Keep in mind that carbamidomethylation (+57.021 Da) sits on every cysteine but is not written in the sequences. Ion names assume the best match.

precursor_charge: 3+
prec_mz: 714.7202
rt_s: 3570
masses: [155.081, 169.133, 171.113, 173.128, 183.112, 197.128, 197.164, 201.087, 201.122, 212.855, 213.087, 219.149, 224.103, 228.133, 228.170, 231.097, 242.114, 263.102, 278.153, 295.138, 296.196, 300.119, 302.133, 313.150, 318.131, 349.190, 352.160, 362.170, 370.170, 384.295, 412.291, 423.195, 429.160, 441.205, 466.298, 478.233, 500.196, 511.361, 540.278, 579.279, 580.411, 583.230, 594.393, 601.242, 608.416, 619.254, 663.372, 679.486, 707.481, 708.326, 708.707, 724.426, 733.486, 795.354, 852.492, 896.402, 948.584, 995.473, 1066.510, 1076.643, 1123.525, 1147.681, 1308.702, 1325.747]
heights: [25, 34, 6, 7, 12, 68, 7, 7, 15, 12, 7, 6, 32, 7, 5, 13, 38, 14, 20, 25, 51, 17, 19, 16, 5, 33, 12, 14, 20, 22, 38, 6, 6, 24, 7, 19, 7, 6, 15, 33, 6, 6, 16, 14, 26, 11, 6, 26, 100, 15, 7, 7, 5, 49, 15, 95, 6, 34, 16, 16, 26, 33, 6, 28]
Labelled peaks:
155.081	internal PG
169.133	internal PV-CO
171.113	internal LG
173.128	internal VT-CO
183.112	internal VT-H2O
197.128	internal PV
201.087	internal EA
201.122	internal VT
213.087	internal ET-H2O
224.103	internal PGS-H2O
228.133	internal GAV
231.097	internal ET
242.114	internal PGS
278.153	y2
296.196	b6-NH3^2
300.119	internal TSE-H2O
302.133	internal TEA
313.150	internal PGSA
318.131	internal TSE
349.190	y3
370.170	internal PGSAG
384.295	a4
412.291	b4
478.233	y4
579.279	y5
608.416	b6
679.486	a7
707.481	b7
708.326	y6
708.707	prec-H2O^3
795.354	y7
896.402	y8
948.584	b10
995.473	y9
1066.510	y10
1076.643	b12
1123.525	y11
1147.681	b13
Candidate: KLGIPVVPGSAGAVTSETEAMK
Reliability: almost certain, 99%
Modified residues: none
Theoretical neutral mass: 2141.1402 Da
Intensity explained: 78%
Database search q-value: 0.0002
Protein match: Biotin carboxylase (SAMN04488557_2432, A0A1I7NJH5)
Location: 125-146
Residues whose order the peaks leave open: K1-I4, P5-V6, P8-S10, M21-K22

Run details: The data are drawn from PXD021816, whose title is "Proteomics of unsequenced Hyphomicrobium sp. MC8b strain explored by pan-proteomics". The specimen is from Hyphomicrobium sp. MC8b. The digesting enzyme was trypsin. Note that the instrument was Q Exactive HF.